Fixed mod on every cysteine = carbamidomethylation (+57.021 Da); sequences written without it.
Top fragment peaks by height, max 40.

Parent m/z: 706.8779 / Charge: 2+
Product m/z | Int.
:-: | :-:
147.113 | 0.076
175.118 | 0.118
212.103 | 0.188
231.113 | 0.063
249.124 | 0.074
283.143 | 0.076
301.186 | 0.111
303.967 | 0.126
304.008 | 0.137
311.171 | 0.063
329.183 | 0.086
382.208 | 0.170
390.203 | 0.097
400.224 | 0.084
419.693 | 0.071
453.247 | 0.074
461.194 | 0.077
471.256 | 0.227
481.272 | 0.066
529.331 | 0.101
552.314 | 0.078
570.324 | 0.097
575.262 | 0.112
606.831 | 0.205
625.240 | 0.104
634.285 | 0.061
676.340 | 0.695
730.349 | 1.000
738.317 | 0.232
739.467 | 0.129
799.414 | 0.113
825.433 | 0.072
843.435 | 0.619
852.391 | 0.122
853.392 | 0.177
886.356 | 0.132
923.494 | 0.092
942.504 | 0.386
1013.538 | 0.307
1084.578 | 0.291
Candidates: {"ASAVAAVLPAGGSGER": "probable, 90%"}
Mods: none
Formula: C59H101N19O21
Theoretical neutral mass: 1411.7419 Da
Error: -0.5 ppm
From protein: D-ribitol-5-phosphate cytidylyltransferase (CRPPA, E1BCH6)
Taxon: Bos taurus
Stretches of unproven order: A1-V4, P9-E15
Fragment ions: 175.118 -> y1; 730.349 -> y8; 843.435 -> y9; 942.504 -> y10; 1013.538 -> y11; 1084.578 -> y12; 329.183 -> b4; 400.224 -> b5; 471.256 -> b6; 570.324 -> b7; 212.103 -> b3-H2O; 311.171 -> b4-H2O; 382.208 -> b5-H2O; 453.247 -> b6-H2O; 552.314 -> b7-H2O; 301.186 -> a4

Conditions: The biological source of the sample is Bos taurus. Conditions of this sample: material: hypothalamic arcuate nucleus. Proteins were digested with trypsin. Fragmentation: HCD; instrument: Q Exactive HF.